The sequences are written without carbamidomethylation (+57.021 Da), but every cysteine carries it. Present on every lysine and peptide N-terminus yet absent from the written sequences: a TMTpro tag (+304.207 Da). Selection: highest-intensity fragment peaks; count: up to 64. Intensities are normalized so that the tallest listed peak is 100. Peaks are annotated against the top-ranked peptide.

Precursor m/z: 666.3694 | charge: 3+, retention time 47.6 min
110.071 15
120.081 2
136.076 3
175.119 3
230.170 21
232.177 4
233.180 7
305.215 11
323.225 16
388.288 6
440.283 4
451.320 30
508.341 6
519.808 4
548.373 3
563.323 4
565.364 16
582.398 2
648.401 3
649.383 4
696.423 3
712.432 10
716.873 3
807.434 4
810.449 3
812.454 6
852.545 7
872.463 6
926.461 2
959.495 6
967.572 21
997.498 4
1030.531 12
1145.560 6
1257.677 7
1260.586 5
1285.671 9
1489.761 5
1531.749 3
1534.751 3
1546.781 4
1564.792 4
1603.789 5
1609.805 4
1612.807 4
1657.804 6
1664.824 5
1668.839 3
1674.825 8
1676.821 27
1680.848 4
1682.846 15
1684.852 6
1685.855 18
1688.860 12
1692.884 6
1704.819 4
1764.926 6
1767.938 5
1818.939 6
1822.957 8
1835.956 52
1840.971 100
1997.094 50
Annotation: 451.32 -> y1 | 508.34 -> y2 | 565.36 -> y3 | 712.43 -> y4 | 872.46 -> y5 | 959.50 -> y6 | 1030.53 -> y7 | 1145.56 -> y8 | 1260.59 -> y9 | 852.55 -> b2 | 967.57 -> b3 | 519.81 -> b4^2+ | 563.32 -> b5^2+ | 1285.67 -> b6 | 716.87 -> b7^2+ | 1489.76 -> b8 | 1546.78 -> b9 | 1257.68 -> a6 | 1997.09 -> precursor | 120.08 -> F immonium | 305.22 -> cleaved tag
Sequences that fit: {"KDDASCFGGK": 0.99}
Chemical formula: C68[13C]21H144N16[15N]6O26S
Monoisotopic mass: 1996.0869 Da
Mass error: -0.3 ppm
Matched intensity: 34%
Bond coverage: 9 of 9
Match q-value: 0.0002
Order taken from the database: none

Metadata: Species sampled: Rattus norvegicus. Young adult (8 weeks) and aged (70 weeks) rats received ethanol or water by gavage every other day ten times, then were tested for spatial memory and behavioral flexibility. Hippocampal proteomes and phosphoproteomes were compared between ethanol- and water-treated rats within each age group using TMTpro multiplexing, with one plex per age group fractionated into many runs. The sample was digested using trypsin. The data come from Q Exactive HF.